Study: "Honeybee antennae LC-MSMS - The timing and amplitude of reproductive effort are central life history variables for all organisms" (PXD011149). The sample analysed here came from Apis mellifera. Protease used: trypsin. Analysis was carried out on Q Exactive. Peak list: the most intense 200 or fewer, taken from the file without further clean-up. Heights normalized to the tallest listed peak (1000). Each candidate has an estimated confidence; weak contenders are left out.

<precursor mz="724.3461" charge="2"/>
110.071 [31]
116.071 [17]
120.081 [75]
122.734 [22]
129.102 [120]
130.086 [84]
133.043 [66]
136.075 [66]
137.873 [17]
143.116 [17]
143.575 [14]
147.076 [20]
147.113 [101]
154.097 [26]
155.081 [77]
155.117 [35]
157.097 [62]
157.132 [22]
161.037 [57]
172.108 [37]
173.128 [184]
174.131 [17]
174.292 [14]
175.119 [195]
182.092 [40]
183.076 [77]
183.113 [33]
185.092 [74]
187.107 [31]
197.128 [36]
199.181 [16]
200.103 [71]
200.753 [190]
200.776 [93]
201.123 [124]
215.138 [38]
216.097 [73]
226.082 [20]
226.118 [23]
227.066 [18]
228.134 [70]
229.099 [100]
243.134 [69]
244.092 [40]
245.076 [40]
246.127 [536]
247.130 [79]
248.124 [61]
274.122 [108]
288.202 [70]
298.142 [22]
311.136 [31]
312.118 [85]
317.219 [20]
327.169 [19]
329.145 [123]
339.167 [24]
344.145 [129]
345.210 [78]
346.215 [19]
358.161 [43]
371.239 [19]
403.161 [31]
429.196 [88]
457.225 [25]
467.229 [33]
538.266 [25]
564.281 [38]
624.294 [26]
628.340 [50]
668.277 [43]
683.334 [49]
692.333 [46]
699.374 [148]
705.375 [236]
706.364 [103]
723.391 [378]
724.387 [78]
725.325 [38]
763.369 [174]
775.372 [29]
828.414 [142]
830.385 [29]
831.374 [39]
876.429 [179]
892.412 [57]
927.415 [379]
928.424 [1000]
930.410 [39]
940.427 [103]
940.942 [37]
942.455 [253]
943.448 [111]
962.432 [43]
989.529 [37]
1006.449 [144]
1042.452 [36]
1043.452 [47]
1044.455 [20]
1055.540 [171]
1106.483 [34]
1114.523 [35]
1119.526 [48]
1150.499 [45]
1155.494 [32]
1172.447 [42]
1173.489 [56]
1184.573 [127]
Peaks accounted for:
| m/z | ion |
|---|---|
| 175.119 | y1 |
| 288.202 | y2 |
| 564.281 | y4 |
| 692.333 | y5 |
| 763.369 | y6 |
| 892.412 | y7 |
| 1006.449 | y8 |
| 1119.526 | y9 |
| 200.103 | b2 |
| 329.145 | b3 |
| 371.239 | y3-64 |
| 628.340 | y5-64 |
| 699.374 | y6-64 |
| 828.414 | y7-64 |
| 942.455 | y8-64 |
| 1055.540 | y9-64 |
| 182.092 | b2-18 |
| 183.076 | b2-17 |
| 311.136 | b3-18 |
| 312.118 | b3-17 |
| 538.266 | b5-18 |
| 668.277 | b6-17 |
| 172.108 | a2 |
Peptide candidates: {"QAELNEAQEM(+15.99)IR": "high"}
Modified residues: oxidation on M10
Chemical formula: C58H98N18O23S
Monoisotopic mass: 1446.6773 Da
Source protein: Moesin/ezrin/radixin homolog 1 (LOC412799, A0A7M7LRJ2)
Residues: 367-378
Observed mass: 1446.678 Da
Order not shown by the fragments: Q1-A2, E9-M10